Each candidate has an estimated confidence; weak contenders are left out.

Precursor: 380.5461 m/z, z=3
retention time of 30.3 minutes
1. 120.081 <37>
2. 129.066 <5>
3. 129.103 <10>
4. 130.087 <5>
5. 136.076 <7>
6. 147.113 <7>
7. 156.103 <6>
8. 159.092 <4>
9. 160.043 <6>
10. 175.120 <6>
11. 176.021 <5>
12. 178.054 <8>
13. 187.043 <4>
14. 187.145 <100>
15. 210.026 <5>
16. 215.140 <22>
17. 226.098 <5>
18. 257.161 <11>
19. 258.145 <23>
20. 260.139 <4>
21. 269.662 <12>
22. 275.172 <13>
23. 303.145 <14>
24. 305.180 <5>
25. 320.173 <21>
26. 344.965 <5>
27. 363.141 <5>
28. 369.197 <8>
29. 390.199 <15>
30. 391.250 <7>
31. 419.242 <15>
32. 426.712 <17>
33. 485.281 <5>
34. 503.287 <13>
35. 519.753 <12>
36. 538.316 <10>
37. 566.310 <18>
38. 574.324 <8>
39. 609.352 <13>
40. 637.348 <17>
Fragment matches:
147.113	y1 +K
275.172	y2 +Q
390.199	y3 +D
503.287	y4 +L
574.324	y5 +A
320.173	b2 +YR
419.242	b3 +V
566.310	b4 +F
637.348	b5 +A
129.103	y1-18
130.087	y1-17
257.161	y2-18
258.145	y2-17
303.145	b2-17
391.250	a3
538.316	a4
609.352	a5
120.081	F immonium
136.076	Y immonium
Interpretation: YRVFALDQK
Certainty: 99%
Formula: C53H82N14O14
Theoretical neutral mass: 1138.6135 Da
Precursor mass error: +2.6 ppm
Intensity explained: 51%
Observed mass: 1138.616 Da
Order not shown by the fragments: Y1-R2

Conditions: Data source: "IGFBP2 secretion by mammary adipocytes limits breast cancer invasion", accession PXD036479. The sample is from Homo sapiens. Experimental condition: material: conditioned medium; extract: GFP-trap immunoprecipitation after DTBP cross-linking. The digestion used trypsin. Acquisition: HCD on Q Exactive HF.